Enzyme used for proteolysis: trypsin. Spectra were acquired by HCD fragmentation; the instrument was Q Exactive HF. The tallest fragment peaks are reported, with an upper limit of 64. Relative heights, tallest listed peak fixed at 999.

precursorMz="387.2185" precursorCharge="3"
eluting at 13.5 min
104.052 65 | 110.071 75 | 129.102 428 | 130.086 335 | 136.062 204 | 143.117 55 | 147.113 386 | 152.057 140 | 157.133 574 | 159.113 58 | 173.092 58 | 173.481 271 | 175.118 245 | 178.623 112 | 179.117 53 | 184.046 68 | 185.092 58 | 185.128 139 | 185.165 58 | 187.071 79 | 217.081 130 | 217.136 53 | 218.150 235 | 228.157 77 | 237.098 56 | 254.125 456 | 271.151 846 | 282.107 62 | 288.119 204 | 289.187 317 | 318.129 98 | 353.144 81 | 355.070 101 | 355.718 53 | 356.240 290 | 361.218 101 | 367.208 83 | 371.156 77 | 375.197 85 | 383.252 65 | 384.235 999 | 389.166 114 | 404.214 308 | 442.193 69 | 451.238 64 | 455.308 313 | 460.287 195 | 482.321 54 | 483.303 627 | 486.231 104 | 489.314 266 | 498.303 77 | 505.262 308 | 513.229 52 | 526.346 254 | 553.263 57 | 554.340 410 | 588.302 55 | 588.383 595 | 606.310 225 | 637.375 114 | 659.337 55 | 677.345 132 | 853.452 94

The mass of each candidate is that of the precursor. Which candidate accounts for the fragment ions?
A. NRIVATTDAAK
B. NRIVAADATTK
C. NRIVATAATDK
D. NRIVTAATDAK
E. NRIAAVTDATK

A

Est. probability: 99%
Matched peaks: [(129.102, "y1-H2O"), (130.086, "y1-NH3"), (147.113, "y1"), (173.092, "internal AT"), (187.071, "internal DA"), (217.081, "internal TD"), (218.150, "y2"), (254.125, "b2-NH3"), (271.151, "b2"), (288.119, "internal TDA"), (289.187, "y3"), (318.129, "internal TTD"), (356.240, "a3"), (367.208, "b3-NH3"), (384.235, "b3"), (389.166, "internal ATTD"), (404.214, "y4"), (455.308, "a4"), (483.303, "b4"), (505.262, "y5"), (526.346, "a5"), (554.340, "b5"), (588.302, "y6-H2O"), (606.310, "y6"), (637.375, "b6-H2O"), (659.337, "y7-H2O"), (677.345, "y7"), (853.452, "b8-H2O")]